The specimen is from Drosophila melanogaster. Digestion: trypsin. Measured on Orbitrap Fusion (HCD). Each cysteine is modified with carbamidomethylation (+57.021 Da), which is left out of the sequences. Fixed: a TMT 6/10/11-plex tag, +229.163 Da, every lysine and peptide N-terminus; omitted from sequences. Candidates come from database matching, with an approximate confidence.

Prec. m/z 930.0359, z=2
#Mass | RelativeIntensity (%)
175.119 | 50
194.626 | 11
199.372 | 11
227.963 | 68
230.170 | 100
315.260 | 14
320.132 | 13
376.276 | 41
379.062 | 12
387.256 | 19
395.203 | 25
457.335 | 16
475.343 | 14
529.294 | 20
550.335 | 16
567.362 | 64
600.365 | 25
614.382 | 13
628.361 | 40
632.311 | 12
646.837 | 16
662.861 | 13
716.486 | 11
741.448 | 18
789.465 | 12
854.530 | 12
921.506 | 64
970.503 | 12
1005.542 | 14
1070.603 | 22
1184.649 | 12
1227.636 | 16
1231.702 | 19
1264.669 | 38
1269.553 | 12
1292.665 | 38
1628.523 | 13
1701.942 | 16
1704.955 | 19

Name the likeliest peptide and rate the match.
GQNVLLTDNAEVK, probability 99%

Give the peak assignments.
[(230.17, "cleaved tag"), (376.28, "y1"), (387.26, "a2"), (457.34, "y2-H2O"), (475.34, "y2"), (529.29, "b3"), (600.37, "a4"), (628.36, "b4"), (741.45, "b5"), (789.47, "y5"), (854.53, "b6"), (1005.54, "y7"), (1070.60, "b8"), (1184.65, "b9"), (1231.70, "y9")]